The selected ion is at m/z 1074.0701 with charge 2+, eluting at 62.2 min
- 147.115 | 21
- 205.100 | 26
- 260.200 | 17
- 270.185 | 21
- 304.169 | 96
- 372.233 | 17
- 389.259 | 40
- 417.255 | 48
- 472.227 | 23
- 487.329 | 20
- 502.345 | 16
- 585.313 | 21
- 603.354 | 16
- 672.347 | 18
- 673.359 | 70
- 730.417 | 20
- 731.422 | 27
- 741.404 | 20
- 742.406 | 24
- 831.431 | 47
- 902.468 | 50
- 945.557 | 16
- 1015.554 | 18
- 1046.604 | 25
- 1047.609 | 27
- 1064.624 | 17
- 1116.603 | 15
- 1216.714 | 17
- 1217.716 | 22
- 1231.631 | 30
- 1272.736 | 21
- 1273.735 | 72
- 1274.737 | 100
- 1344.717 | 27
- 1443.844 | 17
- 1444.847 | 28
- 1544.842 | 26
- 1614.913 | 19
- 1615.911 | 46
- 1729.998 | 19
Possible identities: {"TVTMGISLLDTIAGTPQETAK": "fairly high"}
Modifications: none; Bond coverage: 9 of 20; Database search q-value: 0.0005; Order not fixed by the main ion series: T1-I6, S7-L8, G14-T15, P16-A20
Fragment annotation: 147.115 (y(1)); 673.359 (y(6)); 831.431 (y(8)); 902.468 (y(9)); 1015.554 (y(10)); 1116.603 (y(11)); 1231.631 (y(12)); 1344.717 (y(13)); 1544.842 (y(15)); 472.227 (b(5)-18); 585.313 (b(6)-18); 672.347 (b(7)-18)

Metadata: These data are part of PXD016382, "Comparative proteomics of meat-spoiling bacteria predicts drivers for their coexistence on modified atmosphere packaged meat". Experimental condition: material: bacterial cells; medium: meat simulation medium; time: exponential growth phase. Proteolysis: trypsin. The peptide ions were fragmented by HCD; the mass spectrometer was Q Exactive HF-X.